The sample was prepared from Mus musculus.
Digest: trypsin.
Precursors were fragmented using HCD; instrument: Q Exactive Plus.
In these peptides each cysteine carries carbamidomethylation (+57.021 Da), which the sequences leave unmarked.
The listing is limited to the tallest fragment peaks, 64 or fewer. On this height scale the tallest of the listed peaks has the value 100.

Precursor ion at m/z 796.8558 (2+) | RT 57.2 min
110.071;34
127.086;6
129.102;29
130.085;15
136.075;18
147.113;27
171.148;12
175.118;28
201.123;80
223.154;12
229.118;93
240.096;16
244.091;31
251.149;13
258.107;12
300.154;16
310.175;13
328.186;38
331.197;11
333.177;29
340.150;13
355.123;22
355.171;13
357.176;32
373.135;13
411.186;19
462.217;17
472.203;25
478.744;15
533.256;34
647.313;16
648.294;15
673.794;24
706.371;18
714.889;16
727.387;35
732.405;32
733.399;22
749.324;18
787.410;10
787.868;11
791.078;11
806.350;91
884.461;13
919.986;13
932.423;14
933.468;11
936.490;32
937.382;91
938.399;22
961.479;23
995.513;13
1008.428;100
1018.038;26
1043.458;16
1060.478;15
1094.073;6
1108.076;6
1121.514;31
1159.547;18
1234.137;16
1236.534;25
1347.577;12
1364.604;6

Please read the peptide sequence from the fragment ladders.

The precursor ion at m/z 796.8558 carries charge 2+, so its neutral mass is 1591.697 Da.

From a start of water plus a proton (19.018), the y ions read from the C-terminal end:
y1 147.113: +128.095 = K
y(n) 333.177: +186.064 = a mass that would fit W, or A + D, or E + G
y(n) 462.217: +129.040 = E
y(n) 533.256: +71.039 = A
y(n) 749.324: +216.068 = a mass that would fit D + T, or E + S
y(n) 806.350: +57.026 = G
y(n) 937.382: +131.032 = M
y(n) 1008.428: +71.046 = A
y(n) 1121.514: +113.086 = L/I
y(n) 1236.534: +115.020 = D
y(n) 1364.604: +128.070 = Q
Interval from the last y ion to the full peptide (MH+): 228.10 = a mass that would fit D + L/I, or E + V, or M + P, or N + N

Series: b; read from: N-terminus; start: a proton (1.007):
b2 229.118: +228.111 = a mass that would fit D + L/I, or E + V, or M + P
b3 357.176: +128.058 = Q
b4 472.203: +115.027 = D

These singly charged ions give only part of the sequence: [gap 228.111]QDLAMG[gap 216.068]AE[gap 186.064]K. Any L could be I.

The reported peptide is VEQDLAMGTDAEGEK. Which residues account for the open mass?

228.111: VE, 228.111 by calculation
216.068: TD, 216.075 by calculation
186.064: GE, 186.064 by calculation
Peptide mass: 1591.704 Da (calculated).

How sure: very high
Peak annotations: y1 147.113; y3 333.177; y4 462.217; y5 533.256; y7 749.324; y8 806.350; y9 937.382; y10 1008.428; y11 1121.514; y12 1236.534; y13 1364.604; b2 229.118; b3 357.176; b4 472.203; y1-H2O 129.102; y1-NH3 130.085; y13-NH3 1347.577; y13-H2O++ 673.794; b3-NH3 340.150; a2 201.123; internal EQ-H2O 240.096; internal QD 244.091; internal EQ 258.107; internal DLA 300.154; internal EQD-H2O 355.123; internal EQD 373.135